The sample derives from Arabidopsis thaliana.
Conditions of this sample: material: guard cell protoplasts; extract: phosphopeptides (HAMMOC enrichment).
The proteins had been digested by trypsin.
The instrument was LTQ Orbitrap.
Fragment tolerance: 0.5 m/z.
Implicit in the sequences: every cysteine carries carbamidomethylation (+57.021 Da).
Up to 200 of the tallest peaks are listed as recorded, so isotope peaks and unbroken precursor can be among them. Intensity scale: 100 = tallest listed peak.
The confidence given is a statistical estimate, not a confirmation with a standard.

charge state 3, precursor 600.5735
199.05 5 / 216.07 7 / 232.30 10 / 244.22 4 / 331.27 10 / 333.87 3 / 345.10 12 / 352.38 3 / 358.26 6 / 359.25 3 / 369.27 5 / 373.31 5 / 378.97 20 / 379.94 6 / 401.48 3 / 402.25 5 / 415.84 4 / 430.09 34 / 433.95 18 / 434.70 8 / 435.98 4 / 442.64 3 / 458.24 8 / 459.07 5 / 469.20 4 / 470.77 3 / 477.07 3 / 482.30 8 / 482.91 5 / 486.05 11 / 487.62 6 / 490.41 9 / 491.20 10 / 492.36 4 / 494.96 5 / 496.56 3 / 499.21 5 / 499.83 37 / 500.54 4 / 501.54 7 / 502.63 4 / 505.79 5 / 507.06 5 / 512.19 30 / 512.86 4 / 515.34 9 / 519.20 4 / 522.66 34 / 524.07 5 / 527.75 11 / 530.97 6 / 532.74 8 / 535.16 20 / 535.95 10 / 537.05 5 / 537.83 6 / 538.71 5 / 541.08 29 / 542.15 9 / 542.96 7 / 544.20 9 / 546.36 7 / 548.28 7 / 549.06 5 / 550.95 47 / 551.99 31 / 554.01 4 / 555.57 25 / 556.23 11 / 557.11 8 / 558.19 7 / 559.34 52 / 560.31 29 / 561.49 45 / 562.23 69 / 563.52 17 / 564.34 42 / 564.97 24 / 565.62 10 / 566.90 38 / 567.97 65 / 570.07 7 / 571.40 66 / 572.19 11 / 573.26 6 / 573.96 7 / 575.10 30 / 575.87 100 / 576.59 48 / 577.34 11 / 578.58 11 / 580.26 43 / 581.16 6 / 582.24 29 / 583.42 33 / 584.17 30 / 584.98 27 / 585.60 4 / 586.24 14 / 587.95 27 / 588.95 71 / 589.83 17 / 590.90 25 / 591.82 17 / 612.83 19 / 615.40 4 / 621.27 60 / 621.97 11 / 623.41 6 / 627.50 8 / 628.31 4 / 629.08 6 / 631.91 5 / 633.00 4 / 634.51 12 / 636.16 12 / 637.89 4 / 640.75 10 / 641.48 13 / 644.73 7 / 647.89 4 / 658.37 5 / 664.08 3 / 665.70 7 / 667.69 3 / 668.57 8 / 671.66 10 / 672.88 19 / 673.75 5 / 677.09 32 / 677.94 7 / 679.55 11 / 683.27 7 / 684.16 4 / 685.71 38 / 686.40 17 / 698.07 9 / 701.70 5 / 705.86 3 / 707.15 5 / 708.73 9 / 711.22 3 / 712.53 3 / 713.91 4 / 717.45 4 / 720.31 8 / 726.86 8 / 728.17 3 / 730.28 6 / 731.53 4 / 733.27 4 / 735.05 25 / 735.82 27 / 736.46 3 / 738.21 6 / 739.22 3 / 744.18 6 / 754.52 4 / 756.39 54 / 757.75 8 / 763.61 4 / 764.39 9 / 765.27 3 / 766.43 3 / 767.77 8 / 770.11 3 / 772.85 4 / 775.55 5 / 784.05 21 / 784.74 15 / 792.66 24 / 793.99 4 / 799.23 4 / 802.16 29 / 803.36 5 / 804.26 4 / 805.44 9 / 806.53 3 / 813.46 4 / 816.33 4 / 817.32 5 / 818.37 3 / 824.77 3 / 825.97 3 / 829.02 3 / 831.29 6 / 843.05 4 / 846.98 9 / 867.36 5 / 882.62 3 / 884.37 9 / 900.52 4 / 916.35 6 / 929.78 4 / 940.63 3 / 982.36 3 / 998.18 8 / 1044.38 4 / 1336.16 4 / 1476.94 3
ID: SQDVENENQDES(ph)LGR
Confidence in the match: firm
Mods: phosphorylation on S12 | Formula: C66H107N22O35P | Explained intensity: 29% | Residues the ladder does not order: S1-Q2, G14-R15
Annotated peaks:
y2	232.30
y3	345.10
y4	512.19
y5	641.48
y6	756.39
y7	884.37
y8	998.18
y8++	499.83
y9++	564.34
y10++	621.27
y11++	685.71
y13++	792.66
b2	216.07
b3	331.27
b4	430.09
b5	559.34
b7	802.16
b8	916.35
b9	1044.38
b9++	522.66
b10++	580.26
b13++	784.74
y6-H3PO4	658.37
y9-H3PO4++	515.34
b10-H2O++	571.40
b12-H3PO4++	679.55
b14-H3PO4++	764.39
precursor-H3PO4+++	567.97
b7 M+1	803.36